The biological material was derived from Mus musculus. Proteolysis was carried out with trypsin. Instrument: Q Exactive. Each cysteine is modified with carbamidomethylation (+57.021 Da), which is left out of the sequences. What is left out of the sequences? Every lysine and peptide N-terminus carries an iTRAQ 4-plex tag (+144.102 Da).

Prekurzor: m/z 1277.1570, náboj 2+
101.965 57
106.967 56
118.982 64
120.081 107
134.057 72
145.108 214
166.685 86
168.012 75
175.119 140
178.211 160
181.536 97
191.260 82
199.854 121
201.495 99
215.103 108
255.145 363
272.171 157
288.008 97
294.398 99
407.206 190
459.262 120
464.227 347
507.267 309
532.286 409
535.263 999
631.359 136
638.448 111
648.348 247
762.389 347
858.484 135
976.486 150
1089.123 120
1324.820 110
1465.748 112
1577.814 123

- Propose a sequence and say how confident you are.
  FDGALNVDLTEFQTNLVPYPR (99%)

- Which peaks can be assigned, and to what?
  b4 535.263
y4 532.286
y2-NH3 255.145
b6 762.389
b3 464.227
a4 507.267
b5 648.348
whole tag 145.108
b2 407.206
y2 272.171
b8 976.486
y1 175.119
y5 631.359
y7 858.484
internal VD 215.103
immonium F 120.081

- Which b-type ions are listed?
  b2, b3, b4, b5, b6 and b8.

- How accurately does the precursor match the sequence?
  -1.5 ppm, based on a calculated m/z of 1277.1589.

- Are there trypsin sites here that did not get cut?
  No.